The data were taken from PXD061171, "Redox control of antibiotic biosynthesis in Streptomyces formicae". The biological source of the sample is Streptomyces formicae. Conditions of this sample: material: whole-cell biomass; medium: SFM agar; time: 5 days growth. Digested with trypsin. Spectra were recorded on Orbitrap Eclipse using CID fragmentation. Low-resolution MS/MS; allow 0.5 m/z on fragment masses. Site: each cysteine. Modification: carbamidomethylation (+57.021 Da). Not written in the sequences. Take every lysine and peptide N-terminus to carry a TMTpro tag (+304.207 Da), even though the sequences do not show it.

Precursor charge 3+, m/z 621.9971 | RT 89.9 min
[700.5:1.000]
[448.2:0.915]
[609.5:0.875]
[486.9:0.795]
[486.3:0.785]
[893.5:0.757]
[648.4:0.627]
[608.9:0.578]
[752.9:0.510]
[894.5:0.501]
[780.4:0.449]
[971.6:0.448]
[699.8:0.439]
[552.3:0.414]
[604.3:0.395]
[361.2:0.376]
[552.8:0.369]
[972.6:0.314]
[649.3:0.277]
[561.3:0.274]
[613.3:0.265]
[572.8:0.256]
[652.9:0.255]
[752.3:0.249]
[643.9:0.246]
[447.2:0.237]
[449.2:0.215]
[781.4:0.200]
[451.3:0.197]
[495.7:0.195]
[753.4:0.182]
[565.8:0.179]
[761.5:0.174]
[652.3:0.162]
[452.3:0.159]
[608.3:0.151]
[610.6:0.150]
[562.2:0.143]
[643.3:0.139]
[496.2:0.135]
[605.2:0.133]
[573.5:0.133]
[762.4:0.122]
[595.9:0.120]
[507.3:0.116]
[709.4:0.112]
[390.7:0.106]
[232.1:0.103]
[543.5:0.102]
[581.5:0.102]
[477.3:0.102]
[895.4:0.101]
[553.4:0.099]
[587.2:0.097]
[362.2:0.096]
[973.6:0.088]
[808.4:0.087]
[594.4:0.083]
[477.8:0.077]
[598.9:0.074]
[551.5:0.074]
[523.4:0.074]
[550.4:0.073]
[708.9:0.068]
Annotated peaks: y13++ = 700.5, y4 = 448.2, y9++ = 486.3, b5 = 893.5, y6 = 648.4, b8++ = 608.9, b11++ = 752.9, b5 13C = 894.5, b4 = 780.4, y9 = 971.6, b7++ = 552.3, y3 = 361.2, y9 13C = 972.6, y6 13C = 649.3, y5 = 561.3, y4 13C = 449.2, b4 13C = 781.4, y7 = 761.5, b9++ = 652.3, b9-H2O++ = 643.3, y2 = 232.1, y3 13C = 362.2, b10++ = 708.9
Interpretation: CADELPLLSLSEGR
Conf.: firm
Also possible: none
Chemical formula: C73[13C]7H135N19[15N]2O27S; Theoretical neutral mass: 1862.9733 Da; Precursor mass error: -2.0 ppm; Explained intensity: 54%; Cleavages seen: 9 of 13; From protein: Oligopeptide transport system permease protein OppB (KY5_5220c, A0A291QFA4); Species: Streptomyces formicae; Order taken from the database: A2-E4, P6-L7, G13-R14